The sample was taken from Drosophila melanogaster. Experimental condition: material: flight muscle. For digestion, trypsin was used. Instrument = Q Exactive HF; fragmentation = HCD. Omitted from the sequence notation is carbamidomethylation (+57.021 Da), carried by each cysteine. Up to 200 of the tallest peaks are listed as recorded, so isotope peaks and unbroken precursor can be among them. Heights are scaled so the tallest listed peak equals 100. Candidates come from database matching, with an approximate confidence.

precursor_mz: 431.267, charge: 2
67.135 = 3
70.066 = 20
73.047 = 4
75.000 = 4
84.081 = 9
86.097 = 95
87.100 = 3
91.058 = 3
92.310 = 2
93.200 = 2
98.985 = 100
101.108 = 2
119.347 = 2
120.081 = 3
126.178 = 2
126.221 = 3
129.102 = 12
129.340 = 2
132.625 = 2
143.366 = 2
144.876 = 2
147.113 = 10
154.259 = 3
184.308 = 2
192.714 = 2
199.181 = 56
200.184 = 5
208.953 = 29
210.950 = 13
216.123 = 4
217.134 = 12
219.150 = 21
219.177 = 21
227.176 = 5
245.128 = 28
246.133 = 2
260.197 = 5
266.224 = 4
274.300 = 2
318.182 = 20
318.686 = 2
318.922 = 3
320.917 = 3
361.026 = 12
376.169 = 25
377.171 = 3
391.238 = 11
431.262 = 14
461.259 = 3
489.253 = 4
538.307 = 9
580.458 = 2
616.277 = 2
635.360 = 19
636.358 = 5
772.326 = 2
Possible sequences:
1. LLPFMLK: 99%
Formula: C43H72N8O8S
Explained intensity: 57%
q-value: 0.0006
Observed mass: 860.519 Da
Order taken from the database: none
Annotated peaks: imm(L/I) (86.097) | a2 (199.181) | internal PF (245.128) | internal PFM (376.169) | y5++ (318.182) | imm(P) (70.066) | y5 (635.360) | y1-H2O (129.102) | internal PF-CO (217.134) | y3 (391.238) | y1 (147.113) | y4 (538.307) | imm(K-NH3) (84.081) | b2 (227.176) | y2 (260.197) | a2 M+1 (200.184) | y5 M+1 (636.358) | internal LPFM (489.253) | internal PFM M+1 (377.171) | imm(L/I) M+1 (87.100) | imm(F) (120.081) | internal PF M+1 (246.133) | y5++ M+1 (318.686) | imm(K) (101.108)